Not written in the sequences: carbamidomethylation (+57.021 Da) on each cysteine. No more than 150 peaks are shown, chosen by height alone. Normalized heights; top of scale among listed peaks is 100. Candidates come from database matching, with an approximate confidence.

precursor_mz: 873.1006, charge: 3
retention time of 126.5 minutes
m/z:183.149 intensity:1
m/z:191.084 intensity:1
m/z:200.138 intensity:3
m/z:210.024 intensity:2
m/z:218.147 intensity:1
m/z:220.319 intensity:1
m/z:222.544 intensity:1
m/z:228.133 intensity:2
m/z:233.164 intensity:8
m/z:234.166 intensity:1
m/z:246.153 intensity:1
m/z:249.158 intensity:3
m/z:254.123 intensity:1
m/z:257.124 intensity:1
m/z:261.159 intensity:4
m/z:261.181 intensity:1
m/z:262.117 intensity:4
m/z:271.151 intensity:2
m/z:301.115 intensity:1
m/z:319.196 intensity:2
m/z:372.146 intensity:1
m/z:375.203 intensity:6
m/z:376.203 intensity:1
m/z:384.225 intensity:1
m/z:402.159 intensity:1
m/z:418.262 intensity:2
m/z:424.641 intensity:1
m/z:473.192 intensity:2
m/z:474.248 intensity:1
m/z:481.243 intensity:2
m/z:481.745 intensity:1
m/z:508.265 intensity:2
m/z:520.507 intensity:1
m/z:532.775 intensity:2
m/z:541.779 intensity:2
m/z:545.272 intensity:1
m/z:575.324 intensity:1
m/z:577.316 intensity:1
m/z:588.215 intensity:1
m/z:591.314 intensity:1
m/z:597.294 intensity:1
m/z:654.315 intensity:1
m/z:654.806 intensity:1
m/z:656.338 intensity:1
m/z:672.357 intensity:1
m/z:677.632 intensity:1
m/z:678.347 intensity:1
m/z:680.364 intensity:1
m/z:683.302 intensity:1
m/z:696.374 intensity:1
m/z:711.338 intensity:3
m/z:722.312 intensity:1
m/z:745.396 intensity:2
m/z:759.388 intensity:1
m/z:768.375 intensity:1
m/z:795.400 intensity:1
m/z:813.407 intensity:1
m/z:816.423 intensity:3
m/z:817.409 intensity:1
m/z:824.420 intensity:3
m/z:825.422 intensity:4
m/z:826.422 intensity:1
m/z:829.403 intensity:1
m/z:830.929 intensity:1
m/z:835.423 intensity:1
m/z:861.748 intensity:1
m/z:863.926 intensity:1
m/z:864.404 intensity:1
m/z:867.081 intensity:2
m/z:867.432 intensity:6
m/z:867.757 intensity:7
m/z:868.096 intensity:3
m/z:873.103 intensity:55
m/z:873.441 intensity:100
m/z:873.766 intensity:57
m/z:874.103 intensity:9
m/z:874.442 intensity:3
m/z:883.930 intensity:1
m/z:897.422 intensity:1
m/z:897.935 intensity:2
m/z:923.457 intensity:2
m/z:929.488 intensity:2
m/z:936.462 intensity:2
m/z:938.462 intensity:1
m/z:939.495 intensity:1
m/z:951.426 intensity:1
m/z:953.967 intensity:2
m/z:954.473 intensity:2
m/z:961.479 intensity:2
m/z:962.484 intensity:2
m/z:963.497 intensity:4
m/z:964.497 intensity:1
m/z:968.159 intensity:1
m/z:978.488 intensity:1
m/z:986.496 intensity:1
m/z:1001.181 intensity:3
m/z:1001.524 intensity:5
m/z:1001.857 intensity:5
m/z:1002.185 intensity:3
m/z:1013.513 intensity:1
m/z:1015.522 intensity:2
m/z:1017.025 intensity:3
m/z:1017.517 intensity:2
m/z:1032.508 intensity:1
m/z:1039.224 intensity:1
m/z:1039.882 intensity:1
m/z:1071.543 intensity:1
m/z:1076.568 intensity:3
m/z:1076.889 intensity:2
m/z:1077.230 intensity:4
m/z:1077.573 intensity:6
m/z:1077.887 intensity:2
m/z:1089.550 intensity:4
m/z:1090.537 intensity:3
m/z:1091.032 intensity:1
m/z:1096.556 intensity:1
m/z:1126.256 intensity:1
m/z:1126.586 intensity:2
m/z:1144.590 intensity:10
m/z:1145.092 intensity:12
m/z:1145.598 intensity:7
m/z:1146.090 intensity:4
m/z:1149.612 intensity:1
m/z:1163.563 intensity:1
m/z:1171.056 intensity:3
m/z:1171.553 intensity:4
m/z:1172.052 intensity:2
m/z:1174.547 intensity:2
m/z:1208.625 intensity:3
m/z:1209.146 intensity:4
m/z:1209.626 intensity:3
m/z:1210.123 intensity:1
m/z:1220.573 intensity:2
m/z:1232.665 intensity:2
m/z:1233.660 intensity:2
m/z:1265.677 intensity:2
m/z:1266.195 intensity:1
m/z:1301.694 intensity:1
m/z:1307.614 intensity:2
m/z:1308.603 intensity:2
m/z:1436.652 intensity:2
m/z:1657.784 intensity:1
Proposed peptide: NRPGSALEKEVESMGAHLNAYSTR
Conf.: almost certain
Precursor mass error: +3.3 ppm | Intensity explained: 10% | Bond coverage: 13 of 23 | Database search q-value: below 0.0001 | From protein: Cytochrome b-c1 complex subunit 1, mitochondrial (UQCRC1, P31930) | Protein positions: 103-126 | Taxon: Homo sapiens | Measured neutral mass: 2616.280 Da | Order not fixed by the main ion series: N1-R2, P3-L7, K9-E10, A20-R24
Fragment assignments: 825.422 -> b8; 1089.550 -> y10; 711.338 -> y6; 824.420 -> y7; 1307.614 -> y12; 961.479 -> y8; 541.779 -> b10++; 481.243 -> y8++; 867.081 -> precursor-H2O+++; 1436.652 -> y13; 962.484 -> y8 M+1; 1220.573 -> y11; 271.151 -> b2; 532.775 -> b10-H2O++; 954.473 -> b18++ M+1; 953.967 -> b18++; 654.315 -> y12++; 897.422 -> b17++; 1032.508 -> y9; 1071.543 -> y10-H2O; 696.374 -> b7; 826.422 -> b8 M+1; 597.294 -> y5; 481.745 -> y8++ M+1; 545.272 -> y10++; 591.314 -> b11++; 254.123 -> b2-NH3

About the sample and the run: The study covers Homo sapiens and Mus musculus. Proteins were digested with trypsin. The data come from Q Exactive.